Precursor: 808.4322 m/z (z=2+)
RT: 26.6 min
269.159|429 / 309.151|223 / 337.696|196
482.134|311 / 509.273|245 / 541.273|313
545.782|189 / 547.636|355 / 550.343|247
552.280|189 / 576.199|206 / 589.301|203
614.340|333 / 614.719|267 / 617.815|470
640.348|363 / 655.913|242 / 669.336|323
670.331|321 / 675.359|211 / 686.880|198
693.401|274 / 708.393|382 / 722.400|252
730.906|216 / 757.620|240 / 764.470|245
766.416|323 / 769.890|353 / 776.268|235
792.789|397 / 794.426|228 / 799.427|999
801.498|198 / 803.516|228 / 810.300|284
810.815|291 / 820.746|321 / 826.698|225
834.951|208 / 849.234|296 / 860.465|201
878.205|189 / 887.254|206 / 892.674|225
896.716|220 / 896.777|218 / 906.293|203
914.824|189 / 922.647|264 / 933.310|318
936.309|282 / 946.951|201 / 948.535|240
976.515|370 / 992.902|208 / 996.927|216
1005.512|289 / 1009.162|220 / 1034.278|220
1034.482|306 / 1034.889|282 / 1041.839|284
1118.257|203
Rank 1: [+42.0106]-ASPSRQPPLGGSGLLH 0.99
Mods: acetylation on the N-terminus; Chemical formula: C70H114N22O22; Mass error: +1.3 ppm; Intensity explained: 26%; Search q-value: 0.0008; Protein: LysM and putative peptidoglycan-binding domain-containing protein 1 (Lysmd1, Q9D0E3); Species: Mus musculus; Order taken from the database: A1-S2, P3-R5, P7-L9
Peaks accounted for: prec-H2O++ = 799.427; b13++ = 617.815; y2+ = 269.159; y14++ = 708.393; b9+ = 976.515; y7+ = 640.348; b6+ = 669.336; b5+ = 541.273; int. PPLGGS = 509.273; b15++ = 730.906; b12++ = 589.301; b11++ = 545.782

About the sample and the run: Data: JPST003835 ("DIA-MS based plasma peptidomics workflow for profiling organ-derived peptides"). The sample is from Mus musculus. Sample conditions: material: kidney; extract: endogenous peptide extract. These are peptides measured without any protease digest. Instrument = timsTOF HT.